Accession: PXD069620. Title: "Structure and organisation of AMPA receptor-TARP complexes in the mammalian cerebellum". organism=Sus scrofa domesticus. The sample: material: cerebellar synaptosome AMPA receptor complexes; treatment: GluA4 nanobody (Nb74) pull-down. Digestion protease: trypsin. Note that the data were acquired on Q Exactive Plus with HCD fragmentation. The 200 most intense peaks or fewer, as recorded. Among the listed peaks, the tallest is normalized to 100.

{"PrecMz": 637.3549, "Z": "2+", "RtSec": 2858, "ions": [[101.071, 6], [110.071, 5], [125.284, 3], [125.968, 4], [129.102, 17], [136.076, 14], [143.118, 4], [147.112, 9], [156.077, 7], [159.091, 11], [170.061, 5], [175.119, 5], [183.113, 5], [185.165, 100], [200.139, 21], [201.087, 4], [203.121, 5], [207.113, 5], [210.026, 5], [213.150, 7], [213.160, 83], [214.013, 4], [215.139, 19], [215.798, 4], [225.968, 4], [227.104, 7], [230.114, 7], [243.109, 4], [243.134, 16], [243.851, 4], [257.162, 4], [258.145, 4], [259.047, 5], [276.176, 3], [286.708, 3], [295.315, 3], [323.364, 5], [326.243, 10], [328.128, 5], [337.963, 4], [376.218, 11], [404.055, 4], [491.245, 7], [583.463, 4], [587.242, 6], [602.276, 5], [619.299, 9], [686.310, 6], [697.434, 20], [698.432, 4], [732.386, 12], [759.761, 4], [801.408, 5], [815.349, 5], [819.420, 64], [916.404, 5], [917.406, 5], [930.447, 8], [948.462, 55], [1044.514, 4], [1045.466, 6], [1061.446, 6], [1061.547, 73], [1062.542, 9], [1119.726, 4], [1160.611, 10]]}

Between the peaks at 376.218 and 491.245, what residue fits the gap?
With a residue mass of 115.027, aspartate (D) matches the gap of 115.027.

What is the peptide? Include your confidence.
IVIESLQDTQK (0.99)

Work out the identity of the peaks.
| m/z | ion |
|---|---|
| 147.112 | y1+ |
| 376.218 | y3+ |
| 491.245 | y4+ |
| 619.299 | y5+ |
| 732.386 | y6+ |
| 819.420 | y7+ |
| 948.462 | y8+ |
| 1061.547 | y9+ |
| 1160.611 | y10+ |
| 213.160 | b2+ |
| 326.243 | b3+ |
| 129.102 | y1-H2O+ |
| 257.162 | y2-H2O+ |
| 258.145 | y2-NH3+ |
| 602.276 | y5-NH3+ |
| 801.408 | y7-H2O+ |
| 930.447 | y8-H2O+ |
| 1044.514 | y9-NH3+ |
| 185.165 | a2+ |
| 215.139 | internal IE-CO |
| 230.114 | internal TQ |
| 243.134 | internal IE |
| 101.071 | imm(Q) |
| 1062.542 | y9+ M+1 |